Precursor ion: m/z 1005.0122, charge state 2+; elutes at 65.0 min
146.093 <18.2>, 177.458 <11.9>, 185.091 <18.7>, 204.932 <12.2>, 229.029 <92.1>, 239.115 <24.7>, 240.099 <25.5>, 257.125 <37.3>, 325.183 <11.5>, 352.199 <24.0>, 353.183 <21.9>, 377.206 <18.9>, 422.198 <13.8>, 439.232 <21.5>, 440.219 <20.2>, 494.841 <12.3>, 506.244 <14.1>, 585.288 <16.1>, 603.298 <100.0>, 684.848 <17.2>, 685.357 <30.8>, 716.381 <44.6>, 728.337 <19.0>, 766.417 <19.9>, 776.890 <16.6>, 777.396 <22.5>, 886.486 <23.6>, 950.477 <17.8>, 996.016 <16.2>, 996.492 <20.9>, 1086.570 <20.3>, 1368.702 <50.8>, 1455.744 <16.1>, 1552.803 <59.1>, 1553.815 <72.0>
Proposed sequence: QQLSPSPGQEAGILPETEK, probability 99%
Formula: C86H141N23O32 | Calculated mass: 2008.0113 Da | Matched intensity: 74% | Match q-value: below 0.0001 | Species: Homo sapiens | Residues whose order the peaks leave open: L3-S4, P7-Q9, E10-A11, G12-I13, T17-K19
Fragment annotation: {"377.21": "y(3)+", "506.24": "y(4)+", "603.30": "y(5)+", "716.38": "y(6)+", "886.49": "y(8)+", "1086.57": "y(10)+", "1368.70": "y(13)+", "684.85": "y(13)++", "1455.74": "y(14)+", "1552.80": "y(15)+", "776.89": "y(15)++", "257.13": "b(2)+", "585.29": "y(5)-H2O+", "239.12": "b(2)-H2O+", "240.10": "b(2)-NH3+", "352.20": "b(3)-H2O+", "353.18": "b(3)-NH3+", "439.23": "b(4)-H2O+", "440.22": "b(4)-NH3+", "777.40": "b(8)-H2O+", "996.02": "p-H2O++", "996.49": "p-NH3++", "185.09": "SP internal", "1553.82": "y(15)+ M+1"}

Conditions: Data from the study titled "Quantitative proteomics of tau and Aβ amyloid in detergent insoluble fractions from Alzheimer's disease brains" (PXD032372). The sample derives from Homo sapiens. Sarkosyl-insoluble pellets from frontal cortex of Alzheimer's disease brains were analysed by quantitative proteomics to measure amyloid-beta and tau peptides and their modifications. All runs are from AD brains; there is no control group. Sample conditions: material: frontal cortex; clinical group: Alzheimer's disease. Protease for the digest: trypsin. The instrument in this experiment was Orbitrap Eclipse; ions were fragmented by HCD.